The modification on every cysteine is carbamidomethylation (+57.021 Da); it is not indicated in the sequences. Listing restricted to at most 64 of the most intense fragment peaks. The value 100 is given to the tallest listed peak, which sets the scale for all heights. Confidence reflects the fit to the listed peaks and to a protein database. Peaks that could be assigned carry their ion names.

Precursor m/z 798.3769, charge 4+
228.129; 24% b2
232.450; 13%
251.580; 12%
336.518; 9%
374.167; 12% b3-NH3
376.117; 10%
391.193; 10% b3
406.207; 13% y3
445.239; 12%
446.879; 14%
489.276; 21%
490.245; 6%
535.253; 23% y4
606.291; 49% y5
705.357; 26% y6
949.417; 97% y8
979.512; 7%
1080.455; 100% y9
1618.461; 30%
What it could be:
* QVYVPPFDHEDIWAGAATLMDEVAEQMK - probable
Formula: C143H212N34O45S2
Precursor error: -0.1 ppm
Intensity explained: 73%
Backbone bonds with an ion: 8 of 27
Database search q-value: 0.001
Organism: Sordaria macrospora

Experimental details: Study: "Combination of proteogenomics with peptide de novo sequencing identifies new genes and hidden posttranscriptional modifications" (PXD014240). Source organism: Sordaria macrospora. The sample: strain: R19027 (wild type); genotype: wild type; genome: PRJNA391581; material: mycelium; time: 7 days; medium: BMM liquid medium; method: trypsin digestion, pH 8. The peptides result from digestion with trypsin.